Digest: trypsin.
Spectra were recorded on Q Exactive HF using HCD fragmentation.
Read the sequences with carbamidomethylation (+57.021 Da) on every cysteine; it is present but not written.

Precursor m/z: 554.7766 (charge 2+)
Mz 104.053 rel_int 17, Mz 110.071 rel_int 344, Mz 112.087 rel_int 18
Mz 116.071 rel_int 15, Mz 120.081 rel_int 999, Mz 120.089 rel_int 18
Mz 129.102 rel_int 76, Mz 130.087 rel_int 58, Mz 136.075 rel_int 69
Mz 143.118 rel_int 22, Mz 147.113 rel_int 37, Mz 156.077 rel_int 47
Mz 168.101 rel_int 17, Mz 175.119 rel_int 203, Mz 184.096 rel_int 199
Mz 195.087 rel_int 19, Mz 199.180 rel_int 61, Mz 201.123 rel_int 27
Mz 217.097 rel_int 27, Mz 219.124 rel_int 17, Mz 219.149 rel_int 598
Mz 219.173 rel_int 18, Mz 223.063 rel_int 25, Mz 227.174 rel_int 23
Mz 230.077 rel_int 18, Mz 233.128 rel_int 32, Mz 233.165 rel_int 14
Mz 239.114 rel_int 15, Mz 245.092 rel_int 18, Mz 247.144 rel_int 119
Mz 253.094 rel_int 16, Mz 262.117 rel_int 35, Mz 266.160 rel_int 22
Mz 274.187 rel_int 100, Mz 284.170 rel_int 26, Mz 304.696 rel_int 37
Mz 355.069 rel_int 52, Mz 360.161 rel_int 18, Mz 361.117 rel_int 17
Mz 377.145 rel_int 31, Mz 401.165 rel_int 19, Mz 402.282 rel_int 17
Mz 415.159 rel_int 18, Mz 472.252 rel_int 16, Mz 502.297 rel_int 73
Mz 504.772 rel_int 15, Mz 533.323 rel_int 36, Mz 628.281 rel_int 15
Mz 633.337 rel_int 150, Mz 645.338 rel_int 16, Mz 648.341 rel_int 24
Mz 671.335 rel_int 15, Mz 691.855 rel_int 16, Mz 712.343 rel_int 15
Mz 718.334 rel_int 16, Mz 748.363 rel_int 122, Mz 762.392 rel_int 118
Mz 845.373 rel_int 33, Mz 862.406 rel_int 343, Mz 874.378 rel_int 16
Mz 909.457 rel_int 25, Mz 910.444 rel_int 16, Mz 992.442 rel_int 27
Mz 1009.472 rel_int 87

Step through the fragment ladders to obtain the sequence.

For precursor m/z 554.7766 and charge 2+: neutral mass 1107.539 Da.

y series, reading in from the C-terminus, initial value water plus a proton (19.018):
y1 175.119: +156.101 = R
y2 274.187: +99.068 = V
y? 502.297: +228.110 = a gap consistent with D + L/I, or E + V, or M + P
y? 633.337: +131.040 = M
y? 748.363: +115.026 = D
y? 862.406: +114.043 = N
y? 1009.472: +147.066 = F
Step from the final y ion to the whole peptide (MH+): 99.07 = V

What the steps support is VFNDM<228.110>VR; they leave the rest open.

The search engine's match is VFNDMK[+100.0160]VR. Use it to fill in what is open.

228.110: K[+100.0160], 228.111 by calculation
The whole peptide comes to 1107.538 Da, against 1107.539 measured.

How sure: very high, 99%
Fragment matches:
ion	m/z
F immonium	120.081
a2	219.149
y6	862.406
y1	175.119
y4	633.337
y5	748.363
b2	247.144
y2	274.187
y7	1009.472
y3	502.297
internal FN	262.117
y6-NH3	845.373
internal FND	377.145
y7-NH3	992.442
internal ND	230.077
R-NH3 immonium	112.087
internal NDM	361.117
M immonium	104.053